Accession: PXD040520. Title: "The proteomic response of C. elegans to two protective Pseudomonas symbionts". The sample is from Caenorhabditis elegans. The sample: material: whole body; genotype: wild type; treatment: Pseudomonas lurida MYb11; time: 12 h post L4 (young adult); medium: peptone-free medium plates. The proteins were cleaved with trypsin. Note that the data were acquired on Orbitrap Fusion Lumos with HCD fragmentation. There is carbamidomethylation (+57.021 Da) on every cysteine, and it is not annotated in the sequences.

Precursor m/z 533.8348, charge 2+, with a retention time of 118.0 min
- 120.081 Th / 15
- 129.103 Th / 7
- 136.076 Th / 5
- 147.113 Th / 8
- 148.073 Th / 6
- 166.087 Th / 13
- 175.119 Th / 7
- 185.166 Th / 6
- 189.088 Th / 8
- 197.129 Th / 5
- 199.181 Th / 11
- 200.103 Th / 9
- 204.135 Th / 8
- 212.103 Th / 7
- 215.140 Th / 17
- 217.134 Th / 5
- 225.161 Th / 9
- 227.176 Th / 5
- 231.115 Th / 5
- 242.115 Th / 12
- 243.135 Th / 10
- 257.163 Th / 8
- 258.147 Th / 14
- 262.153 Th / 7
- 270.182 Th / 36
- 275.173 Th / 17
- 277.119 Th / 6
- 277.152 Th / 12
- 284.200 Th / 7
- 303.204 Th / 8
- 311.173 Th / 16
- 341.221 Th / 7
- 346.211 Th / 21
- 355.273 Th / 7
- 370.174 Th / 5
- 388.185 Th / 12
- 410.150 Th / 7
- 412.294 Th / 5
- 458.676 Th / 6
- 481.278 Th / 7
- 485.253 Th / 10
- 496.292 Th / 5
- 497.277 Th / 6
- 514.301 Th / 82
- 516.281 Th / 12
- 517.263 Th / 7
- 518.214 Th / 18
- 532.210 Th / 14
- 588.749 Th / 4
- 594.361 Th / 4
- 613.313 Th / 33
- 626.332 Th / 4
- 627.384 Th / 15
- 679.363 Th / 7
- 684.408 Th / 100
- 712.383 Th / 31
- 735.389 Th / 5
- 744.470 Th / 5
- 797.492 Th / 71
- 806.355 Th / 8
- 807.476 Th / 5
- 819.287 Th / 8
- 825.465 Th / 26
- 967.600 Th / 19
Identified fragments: 147.11 y1 +K; 204.14 y2 +G; 303.20 y3 +V; 514.30 y5 +PN; 627.38 y6 +L; 684.41 y7 +G; 797.49 y8 +L; 967.60 y10 +GI; 270.18 b3 +VGI; 497.28 y5-NH3; 129.10 a2; 199.18 internal IL-CO; 212.10 internal PN; 227.18 internal IL; 284.20 internal GIL; 311.17 internal PNV; 341.22 internal GILG
Sequence: VGILGLPNVGK (0.99)
Mods: none; Chemical formula: C49H87N13O13; Calculated monoisotopic mass: 1065.6546 Da; Precursor mass error: +0.4 ppm; Matched intensity: 47%; Bond coverage: 8 of 10; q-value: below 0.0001; Source protein: Obg-like ATPase 1 (ola-1, P91917); Residues: 24-34; Protein's organism: Caenorhabditis elegans; Measured neutral mass: 1065.655 Da; Order taken from the database: G2-I3, P7-N8
Likely co-fragmented peptide: ELLVQFYR, charge 2, m/z 534.30; its peaks: 175.12 y1; 243.14 b2; 485.25 y3; 613.31 y4; 712.38 y5; 825.47 y6